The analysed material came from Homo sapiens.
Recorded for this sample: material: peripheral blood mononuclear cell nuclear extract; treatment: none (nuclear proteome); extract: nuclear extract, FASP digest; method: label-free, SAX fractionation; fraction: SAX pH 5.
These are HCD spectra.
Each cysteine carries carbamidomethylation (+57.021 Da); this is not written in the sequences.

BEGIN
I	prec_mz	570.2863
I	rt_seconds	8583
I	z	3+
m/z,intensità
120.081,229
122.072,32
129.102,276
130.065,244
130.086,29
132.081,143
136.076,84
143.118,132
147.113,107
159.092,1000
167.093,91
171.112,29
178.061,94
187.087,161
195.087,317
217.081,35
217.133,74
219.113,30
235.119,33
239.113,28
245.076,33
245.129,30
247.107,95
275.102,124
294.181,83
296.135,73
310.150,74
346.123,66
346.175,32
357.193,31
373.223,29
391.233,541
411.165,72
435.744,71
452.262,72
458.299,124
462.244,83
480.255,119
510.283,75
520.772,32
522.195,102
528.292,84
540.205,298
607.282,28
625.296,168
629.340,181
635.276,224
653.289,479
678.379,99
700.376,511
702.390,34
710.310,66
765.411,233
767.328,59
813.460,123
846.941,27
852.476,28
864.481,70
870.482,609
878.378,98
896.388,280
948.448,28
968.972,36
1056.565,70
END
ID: GHTDELWGLATHPFK
Confidence in the match: high, 99%
Chemical formula: C79H113N21O22 | Calculated monoisotopic mass: 1707.8369 Da | Precursor error: +0.1 ppm | Explained intensity: 76% | Measured neutral mass: 1707.837 Da
Fragment matches:
- 147.113: y1
- 294.181: y2
- 391.233: y3
- 528.292: y4
- 629.340: y5
- 700.376: y6
- 813.460: y7
- 870.482: y8
- 435.744: y8++
- 1056.565: y9
- 195.087: b2
- 296.135: b3
- 411.165: b4
- 540.205: b5
- 653.289: b6
- 896.388: b8
- 129.102: y1-H2O
- 130.086: y1-NH3
- 373.223: y3-H2O
- 510.283: y4-H2O
- 852.476: y8-H2O
- 522.195: b5-H2O
- 635.276: b6-H2O
- 878.378: b8-H2O
- 167.093: a2
- 625.296: a6
- 143.118: internal GL-CO
- 171.112: internal GL
- 217.081: internal TD
- 217.133: internal PF-CO
- 235.119: internal HP
- 239.113: internal HT
- 245.076: internal DE
- 245.129: internal PF
- 310.150: internal ATH
- 346.123: internal TDE
- 357.193: internal LWG
- 120.081: immonium F
- 159.092: immonium W